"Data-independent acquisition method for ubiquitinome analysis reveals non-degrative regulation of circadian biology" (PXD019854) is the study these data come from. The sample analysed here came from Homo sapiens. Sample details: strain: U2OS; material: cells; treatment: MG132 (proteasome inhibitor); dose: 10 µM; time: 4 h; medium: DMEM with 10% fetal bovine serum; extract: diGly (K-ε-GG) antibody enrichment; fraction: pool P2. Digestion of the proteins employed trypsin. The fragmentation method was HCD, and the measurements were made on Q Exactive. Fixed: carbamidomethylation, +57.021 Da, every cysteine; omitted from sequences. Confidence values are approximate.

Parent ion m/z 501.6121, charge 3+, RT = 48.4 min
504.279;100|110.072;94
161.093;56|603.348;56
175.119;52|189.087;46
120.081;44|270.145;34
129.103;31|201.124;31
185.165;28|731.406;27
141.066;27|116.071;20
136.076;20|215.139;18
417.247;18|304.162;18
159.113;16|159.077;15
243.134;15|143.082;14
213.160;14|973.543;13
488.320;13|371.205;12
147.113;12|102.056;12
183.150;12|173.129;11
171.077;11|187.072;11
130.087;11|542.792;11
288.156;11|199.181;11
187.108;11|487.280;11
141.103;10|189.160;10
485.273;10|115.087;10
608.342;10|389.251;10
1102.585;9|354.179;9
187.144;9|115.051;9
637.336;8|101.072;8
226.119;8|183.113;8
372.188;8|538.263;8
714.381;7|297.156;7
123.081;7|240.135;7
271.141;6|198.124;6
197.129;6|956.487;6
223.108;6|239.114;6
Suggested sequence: TSVLEK(+114.04)QVSLER (very high)
Precursor mass error: +3.0 ppm
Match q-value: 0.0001
From protein: Centrosomal protein of 57 kDa (CEP57, Q86XR8)
Position in protein: 162-173
Taxon: Homo sapiens
Neutral mass: 1501.814 Da
Order not shown by the fragments: T1-S2
Peak labels:
mz,ion
101.072,Q immonium
102.056,E immonium
159.113,int SV-CO
161.093,a2
171.077,b2-H2O
173.129,int SL-CO
175.119,y1
183.113,int SL-H2O
185.165,int VL-CO
187.108,int SV
189.087,b2
201.124,int SL
213.160,int VL
215.139,int LE-CO
243.134,int LE
270.145,b3-H2O
288.156,b3
304.162,y2
354.179,int EK(+114.04)-H2O
371.205,int K(+114.04)Q
372.188,int EK(+114.04)
417.247,y3
485.273,int LEK(+114.04)
487.280,y7²⁺
504.279,y4
542.792,y8-H2O²⁺
603.348,y5
608.342,y9²⁺
714.381,y6-NH3
731.406,y6
973.543,y7
1102.585,y8